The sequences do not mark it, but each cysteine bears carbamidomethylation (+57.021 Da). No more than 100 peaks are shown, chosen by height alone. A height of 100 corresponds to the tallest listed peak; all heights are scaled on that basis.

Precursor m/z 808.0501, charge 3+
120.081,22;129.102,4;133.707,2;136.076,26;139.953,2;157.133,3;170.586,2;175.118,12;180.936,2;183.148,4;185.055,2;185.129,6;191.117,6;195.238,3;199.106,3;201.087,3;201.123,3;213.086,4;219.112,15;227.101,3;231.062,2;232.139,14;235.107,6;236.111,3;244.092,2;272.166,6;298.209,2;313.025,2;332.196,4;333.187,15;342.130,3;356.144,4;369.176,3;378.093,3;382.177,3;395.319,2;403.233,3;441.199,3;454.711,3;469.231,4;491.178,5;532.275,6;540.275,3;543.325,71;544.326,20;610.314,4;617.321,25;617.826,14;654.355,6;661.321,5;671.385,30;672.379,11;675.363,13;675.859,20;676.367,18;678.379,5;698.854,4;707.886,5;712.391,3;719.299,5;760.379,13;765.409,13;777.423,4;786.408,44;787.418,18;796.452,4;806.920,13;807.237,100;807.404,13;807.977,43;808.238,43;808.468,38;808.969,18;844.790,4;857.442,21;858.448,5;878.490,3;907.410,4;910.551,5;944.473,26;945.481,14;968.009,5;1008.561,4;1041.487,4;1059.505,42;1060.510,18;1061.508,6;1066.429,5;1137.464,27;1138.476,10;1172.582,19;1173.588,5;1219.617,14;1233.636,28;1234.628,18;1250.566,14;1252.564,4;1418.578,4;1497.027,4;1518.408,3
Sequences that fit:
1. LAFAEEVM[Oxidation]DDILDSADQPLTGR | 0.99
Elemental formula: C103H164N26O39S | Calculated mass: 2421.1370 Da | Precursor mass error: -3.5 ppm | Intensity explained: 47% | Protein match: DNA-directed RNA polymerase, mitochondrial (POLRMT, O00411) | Observed mass: 2421.128 Da | Order not shown by the fragments: L1-A2, P18-L19
What each peak is: y1 175.118, y2 232.139, y3 333.187, y5 543.325, y5^2 272.166, y6 671.385, y7 786.408, y8 857.442, y9 944.473, y10 1059.505, y11 1172.582, b2 185.129, b3 332.196, b4 403.233, b5 532.275, b6 661.321, b7 760.379, b8 907.410, b10 1137.464, b11 1250.566, y6-NH3 654.355, y10-H2O 1041.487, a2 157.133, int(AF-CO) 191.117, int(AE) 201.087, int(AF) 219.112, int(DD) 231.062, int(DQ) 244.092, int(M[Oxidation]DD) 378.093, int(EVM[Oxidation]D) 491.178, immonium F 120.081, y5 13C 544.326, y7 13C 787.418, y8 13C 858.448, y9 13C 945.481, y10 13C 1060.510, y10 13C2 1061.508, b10 13C 1138.476, y11 13C 1173.588

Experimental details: Origin (species): Homo sapiens. The proteins had been digested by trypsin. Frag. method: HCD.